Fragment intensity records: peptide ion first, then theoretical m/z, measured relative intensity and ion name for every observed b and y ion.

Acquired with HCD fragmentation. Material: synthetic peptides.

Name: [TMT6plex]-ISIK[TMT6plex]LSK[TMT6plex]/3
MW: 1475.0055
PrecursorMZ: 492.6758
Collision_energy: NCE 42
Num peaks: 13
343.254 84 b1
376.276 59 y1
430.286 100 b2
450.818 26 b4(2+)
463.308 96 y2
467.328 13 y4(2+)
507.360 7 b5(2+)
523.871 9 y5(2+)
543.370 46 b3
567.387 42 y6(2+)
576.392 84 y3
900.628 5 b4
933.650 7 y4

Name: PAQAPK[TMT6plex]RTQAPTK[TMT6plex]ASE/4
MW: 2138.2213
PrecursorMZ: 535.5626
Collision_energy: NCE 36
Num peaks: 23
148.060 16 y1
169.097 12 b2
235.092 14 y2
297.156 11 b3
306.130 2 y3
368.193 3 b4
403.242 4 b9(3+)
426.921 6 b10(3+)
431.248 4 y6(2+)
492.954 2 b12(3+)
559.002 1 y11(3+)
591.353 35 y12(3+)
604.359 7 b9(2+)
612.040 27 b13(3+)
615.032 28 y13(3+)
635.719 21 b14(3+)
639.878 12 b10(2+)
657.718 75 y14(3+)
663.387 8 y4
664.730 8 b15(3+)
681.397 100 y15(3+)
764.435 6 y5
861.488 7 y6

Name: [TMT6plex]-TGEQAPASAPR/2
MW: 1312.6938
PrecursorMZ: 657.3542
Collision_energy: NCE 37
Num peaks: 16
175.119 29 y1
272.172 25 y2
331.218 23 b1
343.209 9 y3
388.239 8 b2
517.282 33 b3
598.331 35 y6
645.341 50 b4
669.368 24 y7
716.378 100 b5
797.426 34 y8
884.468 20 b7
926.469 8 y9
971.500 33 b8
983.490 48 y10
1042.537 37 b9

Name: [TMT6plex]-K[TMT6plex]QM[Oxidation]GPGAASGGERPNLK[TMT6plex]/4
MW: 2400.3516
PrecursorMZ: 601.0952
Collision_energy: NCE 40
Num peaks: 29
294.218 25 b1(2+)
350.731 20 y4(2+)
358.247 45 b2(2+)
376.276 45 y1
428.782 40 y5(2+)
431.765 10 b3(2+)
460.275 10 b4(2+)
489.360 30 y2
537.312 20 b6(2+)
550.325 25 y8(2+)
572.831 15 b7(2+)
587.428 15 b1
593.841 25 y9(2+)
603.403 25 y3
608.350 10 b8(2+)
629.359 35 y10(2+)
664.878 20 y11(2+)
680.376 5 b10(2+)
693.389 30 y12(2+)
700.456 100 y4
708.887 10 b11(2+)
715.487 10 b2
741.915 80 y13(2+)
770.426 65 y14(2+)
773.408 5 b12(2+)
1013.549 50 b16(2+)
1099.642 5 y8
1257.711 5 y10
1385.770 5 y12

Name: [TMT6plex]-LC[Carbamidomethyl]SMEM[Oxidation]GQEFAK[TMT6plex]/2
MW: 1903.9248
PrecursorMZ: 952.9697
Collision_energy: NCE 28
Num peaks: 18
343.254 59 b1
376.276 100 y1
447.313 39 y2
503.285 61 b2
590.317 22 b3
594.381 63 y3
721.357 24 b4
723.424 27 y4
781.846 8 y11(2+)
850.400 51 b5
851.482 8 y5
908.504 51 y6
997.435 14 b6
1055.539 16 y7
1182.516 10 b8
1311.558 14 b9
1529.664 8 b11
1562.685 10 y11

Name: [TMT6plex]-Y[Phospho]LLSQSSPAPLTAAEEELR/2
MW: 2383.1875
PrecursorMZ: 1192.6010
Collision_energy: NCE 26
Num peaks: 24
175.119 28 y1
288.203 29 y2
417.246 21 y3
473.200 26 b1
546.288 25 y4
586.284 29 b2
675.331 21 y5
699.368 56 b3
746.368 22 y6
786.400 14 b4
817.405 22 y7
914.459 45 b5
918.453 27 y8
1001.491 27 b6
1088.523 36 b7
1128.589 100 y10
1185.575 13 b8
1199.627 12 y11
1256.613 70 b9
1296.679 89 y12
1383.711 35 y13
1466.749 15 b11
1598.802 17 y15
1685.834 18 y16